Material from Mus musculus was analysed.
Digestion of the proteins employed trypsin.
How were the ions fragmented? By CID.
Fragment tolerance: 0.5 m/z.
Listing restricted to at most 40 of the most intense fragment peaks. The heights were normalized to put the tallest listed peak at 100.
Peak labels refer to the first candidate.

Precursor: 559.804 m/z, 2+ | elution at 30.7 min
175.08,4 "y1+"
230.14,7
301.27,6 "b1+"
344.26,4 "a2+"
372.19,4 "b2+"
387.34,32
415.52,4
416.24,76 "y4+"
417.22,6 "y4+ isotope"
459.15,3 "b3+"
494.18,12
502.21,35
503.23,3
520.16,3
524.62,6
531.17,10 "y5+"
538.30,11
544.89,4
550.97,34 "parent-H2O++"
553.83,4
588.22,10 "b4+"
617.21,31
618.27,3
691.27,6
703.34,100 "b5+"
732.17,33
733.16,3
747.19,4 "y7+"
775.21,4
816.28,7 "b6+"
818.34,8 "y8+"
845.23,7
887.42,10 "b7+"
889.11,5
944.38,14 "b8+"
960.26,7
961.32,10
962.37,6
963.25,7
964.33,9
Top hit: (+229.16)-AASEDLAGR, firm, 99%
Calculated mass: 1117.5930 Da
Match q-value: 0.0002
Source protein: tRNA (guanine(26)-N(2))-dimethyltransferase (Trmt1, Q3TX08)